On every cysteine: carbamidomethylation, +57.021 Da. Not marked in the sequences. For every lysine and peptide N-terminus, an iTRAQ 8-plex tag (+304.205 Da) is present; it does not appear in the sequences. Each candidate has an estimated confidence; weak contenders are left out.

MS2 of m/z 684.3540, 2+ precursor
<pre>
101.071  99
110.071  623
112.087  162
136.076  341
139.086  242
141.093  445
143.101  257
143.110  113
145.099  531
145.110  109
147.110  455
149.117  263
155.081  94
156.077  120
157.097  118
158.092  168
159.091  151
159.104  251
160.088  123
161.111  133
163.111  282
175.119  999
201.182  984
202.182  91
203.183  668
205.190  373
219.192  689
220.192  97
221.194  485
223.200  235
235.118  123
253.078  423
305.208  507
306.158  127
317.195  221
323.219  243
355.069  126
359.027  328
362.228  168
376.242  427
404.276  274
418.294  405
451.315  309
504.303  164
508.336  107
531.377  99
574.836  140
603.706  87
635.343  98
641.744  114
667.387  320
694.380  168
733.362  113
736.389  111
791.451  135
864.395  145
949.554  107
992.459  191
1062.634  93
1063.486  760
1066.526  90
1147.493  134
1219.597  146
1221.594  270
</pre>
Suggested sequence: AQMTWEAAR (0.85)
Molecular formula: C52[13C]7H94N17[15N]O17S
Precursor mass error: -2.6 ppm
Matched intensity: 18%
Cleavages seen: 6 of 8
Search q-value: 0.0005
Protein: CTL5 (A0A5Q0TK86)
Precursor neutral mass: 1366.693 Da
Ion assignments: {"immonium Q": 101.071, "immonium R-NH3": 112.087, "y_1-NH3": 158.092, "immonium W": 159.091, "y_1": 175.119, "y_3": 317.195, "b_1": 376.242, "b_2": 504.303, "b_3": 635.343, "y_6": 733.362, "b_4": 736.389, "y_7": 864.395, "y_8": 992.459}

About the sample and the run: Taxonomy: Penaeus vannamei. Conditions of this sample: material: hepatopancreas; treatment: white spot syndrome virus infection; time: 12 h post infection. Proteolytic enzyme: trypsin. Recorded on Q Exactive HF.